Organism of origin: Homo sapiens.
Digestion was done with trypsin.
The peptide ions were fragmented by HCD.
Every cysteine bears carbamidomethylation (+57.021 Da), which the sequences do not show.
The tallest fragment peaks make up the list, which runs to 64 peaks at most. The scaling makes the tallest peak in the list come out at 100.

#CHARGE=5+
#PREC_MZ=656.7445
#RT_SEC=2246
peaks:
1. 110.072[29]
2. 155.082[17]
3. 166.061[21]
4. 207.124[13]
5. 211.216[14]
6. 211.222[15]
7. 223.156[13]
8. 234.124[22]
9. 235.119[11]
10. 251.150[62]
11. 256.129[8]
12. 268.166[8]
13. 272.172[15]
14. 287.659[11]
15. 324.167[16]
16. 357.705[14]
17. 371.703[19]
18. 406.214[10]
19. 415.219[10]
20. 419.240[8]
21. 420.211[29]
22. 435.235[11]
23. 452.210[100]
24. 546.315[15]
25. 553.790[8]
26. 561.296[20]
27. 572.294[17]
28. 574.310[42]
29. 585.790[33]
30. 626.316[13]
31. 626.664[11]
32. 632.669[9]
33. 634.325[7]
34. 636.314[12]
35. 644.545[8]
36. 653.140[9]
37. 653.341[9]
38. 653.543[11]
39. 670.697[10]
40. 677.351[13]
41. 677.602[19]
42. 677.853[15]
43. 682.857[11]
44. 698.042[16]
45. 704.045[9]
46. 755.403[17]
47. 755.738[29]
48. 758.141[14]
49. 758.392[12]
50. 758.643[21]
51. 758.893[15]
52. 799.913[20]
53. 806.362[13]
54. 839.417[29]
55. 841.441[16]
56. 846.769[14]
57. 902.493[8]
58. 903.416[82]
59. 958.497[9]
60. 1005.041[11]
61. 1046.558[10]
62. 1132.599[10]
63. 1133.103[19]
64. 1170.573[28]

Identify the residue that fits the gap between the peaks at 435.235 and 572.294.
The distance between the peaks is 137.059, which fits the residue mass of histidine (H), 137.059.

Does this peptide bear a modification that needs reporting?
Yes. On the peptide: oxidation on M26.

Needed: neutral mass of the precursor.
The calculation (m/z − 1.00728) × 5 returns 3278.686 Da.

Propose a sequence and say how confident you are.
LHSVHPASLDGHLPHPSLITPGLPSM(ox)HYPR (almost certain, 99%)

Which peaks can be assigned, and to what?
* 110.072 = imm. H
* 155.082 = internal-PG
* 207.124 = internal-HP-CO
* 223.156 = a(2)
* 235.119 = internal-HP
* 251.150 = b(2)
* 256.129 = internal-PAS
* 268.166 = internal-PGL
* 272.172 = y(2)
* 287.659 = b(5)++
* 324.167 = internal-HSV
* 371.703 = b(7)++
* 406.214 = b(8)-H2O++
* 415.219 = b(8)++
* 419.240 = b(4)-H2O
* 420.211 = y(7)-CH4SO++
* 435.235 = y(3)
* 452.210 = y(7)++
* 546.315 = a(5)
* 553.790 = y(10)-CH4SO++
* 561.296 = y(15)+++
* 572.294 = y(4)
* 574.310 = b(5)
* 585.790 = y(10)++
* 626.316 = b(12)++
* 632.669 = b(18)+++
* 636.314 = y(11)++
* 653.140 = p-H2O^5
* 653.341 = p-NH3^5
* 653.543 = p-NH3^5 isotope
* 682.857 = b(13)++
* 704.045 = b(20)+++
* 755.403 = b(22)+++
* 755.738 = b(22)+++ isotope
* 799.913 = b(15)++
* 806.362 = y(6)
* 839.417 = y(7)-CH4SO
* 841.441 = y(15)++
* 846.769 = y(23)+++
* 903.416 = y(7)
* 958.497 = y(17)++
* 1005.041 = b(19)++
* 1046.558 = b(20)-H2O++
* 1132.599 = b(22)++
* 1133.103 = b(22)++ isotope
* 1170.573 = y(10)

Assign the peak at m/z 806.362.
m/z 806.362 = y(6); the last 6 residues (SMHYPR), charge 1+.